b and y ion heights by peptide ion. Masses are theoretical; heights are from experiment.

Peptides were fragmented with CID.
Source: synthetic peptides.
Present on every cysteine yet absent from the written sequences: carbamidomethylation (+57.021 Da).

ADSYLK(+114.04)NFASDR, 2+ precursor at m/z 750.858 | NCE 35
274.103	3	b3
290.146	5	y2
377.178	36	y3
437.167	4	b4
448.215	38	y4
476.236	3	y7 2+
532.778	21	y8 2+
550.251	15	b5
595.283	28	y5
606.288	9	b10 2+
614.309	30	y9 2+
657.826	99	y10 2+
663.802	1	b11 2+
709.326	100	y6
715.339	9	y11 2+
792.389	43	b6
906.432	13	b7
951.464	84	y7
1053.500	18	b8
1064.548	33	y8
1124.537	25	b9
1211.569	4	b10
1227.612	4	y9
1326.596	9	b11

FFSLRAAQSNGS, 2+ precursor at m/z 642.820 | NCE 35
277.114	3	y3
295.144	7	b2
361.703	2	b6 2+
364.146	13	y4
382.176	4	b3
395.694	2	y8 2+
397.221	2	b7 2+
452.236	3	y9 2+
461.251	2	b8 2+
492.205	20	y5
495.260	2	b4
495.752	5	y10 2+
504.767	3	b9 2+
561.788	24	b10 2+
563.242	7	y6
569.286	2	y11 2+
590.299	40	b11 2+
634.279	100	y7
651.361	12	b5
722.398	9	b6
790.380	9	y8
793.436	37	b7
903.464	4	y9
921.494	66	b8
990.496	23	y10
1008.526	12	b9
1122.569	2	b10

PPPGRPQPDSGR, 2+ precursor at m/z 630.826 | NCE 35
301.674	3	b6 2+
319.172	89	y3
456.736	1	y8 2+
471.743	1	b9 2+
505.288	12	b5
515.259	5	b10 2+
531.252	3	y5
533.773	24	y10 2+
543.770	3	b11 2+
582.299	31	y11 2+
602.341	5	b6
730.399	4	b7
756.363	18	y7
827.452	1	b8
942.479	100	b9
1066.539	3	y10
1086.533	6	b11
1163.592	1	y11

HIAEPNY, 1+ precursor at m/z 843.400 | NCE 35
251.150	10	b2
296.124	4	y2
322.187	5	b3
393.177	57	y3
451.230	100	b4
522.219	5	y4
548.283	2	b5
593.257	6	y5
662.326	14	b6
706.341	5	y6

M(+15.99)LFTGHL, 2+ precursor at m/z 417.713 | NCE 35
261.127	31	b2
269.161	6	y2
287.653	3	y5 2+
326.182	15	y3
344.195	3	y6 2+
352.165	15	b6 2+
408.195	77	b3
427.230	28	y4
509.243	5	b4
566.264	1	b5
574.298	100	y5
687.382	6	y6
703.323	3	b6

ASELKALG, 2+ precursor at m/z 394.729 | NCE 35
159.076	34	b2
189.123	5	y2
260.160	4	y3
288.119	13	b3
300.671	2	b6 2+
315.695	15	y6 2+
357.213	65	b7 2+
359.211	23	y7 2+
388.255	25	y4
401.203	10	b4
501.340	67	y5
529.298	7	b5
600.335	16	b6
630.382	100	y6
713.419	27	b7
717.414	9	y7

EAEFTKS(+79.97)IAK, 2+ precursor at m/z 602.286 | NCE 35
201.087	22	b2
218.150	39	y2
313.667	4	y5 2+
330.130	27	b3
331.234	50	y3
353.674	7	b6 2+
437.173	2	b7 2+
437.725	49	y7 2+
477.198	18	b4
493.715	26	b8 2+
498.232	57	y4
502.247	100	y8 2+
529.234	27	b9 2+
537.765	59	y9 2+
578.246	38	b5
626.327	23	y5
706.341	24	b6
727.375	51	y6
873.339	10	b7
874.443	66	y7
986.423	2	b8
1003.486	10	y8
1057.460	41	b9

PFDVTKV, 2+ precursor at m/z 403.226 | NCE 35
118.086	3	y1
245.128	30	b2
246.181	16	y2
281.166	4	y5 2+
344.687	10	b6 2+
347.229	20	y3
354.700	22	y6 2+
360.155	29	b3
446.297	15	y4
459.224	12	b4
560.271	27	b5
561.324	100	y5
688.366	16	b6
708.393	33	y6

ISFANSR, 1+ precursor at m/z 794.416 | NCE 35
262.151	48	y2
348.192	38	b3
376.194	27	y3
419.229	51	b4
447.231	71	y4
533.272	86	b5
594.299	95	y5
620.304	43	b6
681.331	100	y6

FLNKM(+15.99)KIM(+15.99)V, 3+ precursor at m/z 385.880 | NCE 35
118.086	3	y1
261.160	11	b2
265.122	1	y2
325.670	32	b5 2+
327.172	5	y5 2+
375.203	1	b3
378.206	4	y3
446.260	3	b7 2+
448.241	100	y7 2+
503.298	1	b4
504.783	53	y8 2+
506.301	7	y4
519.777	49	b8 2+
653.336	4	y5
778.428	2	b6

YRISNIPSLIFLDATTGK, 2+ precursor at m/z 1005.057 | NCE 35
305.182	10	y3
320.172	2	b2
406.230	9	y4
433.256	3	b3
477.267	38	y5
520.288	2	b4
522.795	2	b9 2+
579.338	3	b10 2+
583.327	1	y11 2+
592.294	22	y6
634.331	25	b5
652.872	7	b11 2+
688.395	5	y13 2+
705.378	21	y7
709.414	4	b12 2+
745.417	5	y14 2+
747.415	72	b6
766.927	1	b13 2+
802.446	5	b14 2+
844.468	9	b7
845.475	5	y16 2+
852.446	61	y8
903.493	5	b16 2+
923.525	10	y17 2+
931.500	18	b8
965.530	32	y9
1044.584	32	b9
1078.614	6	y10
1157.668	93	b10
1165.646	6	y11
1262.699	94	y12
1304.736	36	b11
1375.783	8	y13
1417.820	40	b12
1489.826	4	y14
1532.847	100	b13
1576.858	5	y15
1603.884	24	b14
1689.942	6	y16
1704.932	15	b15
1805.980	9	b16
1863.001	7	b17